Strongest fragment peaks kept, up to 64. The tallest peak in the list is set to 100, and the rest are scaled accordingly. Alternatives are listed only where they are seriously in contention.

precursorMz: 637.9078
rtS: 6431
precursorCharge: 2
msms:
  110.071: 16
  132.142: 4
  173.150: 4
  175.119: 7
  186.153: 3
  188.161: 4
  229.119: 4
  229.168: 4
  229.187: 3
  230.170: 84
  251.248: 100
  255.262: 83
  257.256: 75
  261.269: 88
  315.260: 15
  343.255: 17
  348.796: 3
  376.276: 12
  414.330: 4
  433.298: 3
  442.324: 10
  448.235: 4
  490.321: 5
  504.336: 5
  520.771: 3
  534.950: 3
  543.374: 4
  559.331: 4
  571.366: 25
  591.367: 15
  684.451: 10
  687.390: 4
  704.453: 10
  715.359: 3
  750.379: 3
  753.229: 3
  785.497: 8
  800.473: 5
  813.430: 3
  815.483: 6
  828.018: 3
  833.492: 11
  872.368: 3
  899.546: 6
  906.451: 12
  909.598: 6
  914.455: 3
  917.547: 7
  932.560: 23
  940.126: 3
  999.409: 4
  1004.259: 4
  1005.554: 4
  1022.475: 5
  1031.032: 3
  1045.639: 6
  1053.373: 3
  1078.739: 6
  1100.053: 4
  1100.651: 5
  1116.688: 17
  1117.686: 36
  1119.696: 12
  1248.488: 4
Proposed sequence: [TMT6plex]-IVEITNK[TMT6plex]
Reliability: firm, 99%
Modified residues: a TMT 6/10/11-plex tag on the N-terminus and a TMT 6/10/11-plex tag on K7
Molecular formula: C52[13C]8H105N11[15N]2O16
Theoretical neutral mass: 1273.8011 Da
Precursor mass error: -0.1 ppm
Explained intensity: 31%
Bonds covered: 6 of 6
Protein match: Cilia- and flagella-associated protein 44 (MGAL_10B009366, A0A8B6HGZ8)
Position in protein: 1346-1352
Taxon: Mytilus galloprovincialis
Neutral mass: 1273.801 Da
Order taken from the database: none
Identified fragments:
cleaved tag: 230.17
a1: 315.26
b1: 343.26
y1: 376.28
a2: 414.33
b2: 442.32
y2: 490.32
a3: 543.37
b3: 571.37
y3: 591.37
b4: 684.45
y4: 704.45
b5: 785.50
y5-H2O: 815.48
y5: 833.49
b6: 899.55
y6: 932.56

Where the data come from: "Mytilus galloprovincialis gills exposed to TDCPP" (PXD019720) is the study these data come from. The sample was prepared from Mytilus galloprovincialis. Conditions of this sample: run type: fraction series; material: gills; mixed conditions: control, solvent control (acetone) and TDCPP 10 µg/L at 7 and 28 days; extract: high pH reversed-phase peptide fraction; fraction: fraction 5. Protein cleavage by trypsin. The mass spectrometer was LTQ Orbitrap Elite.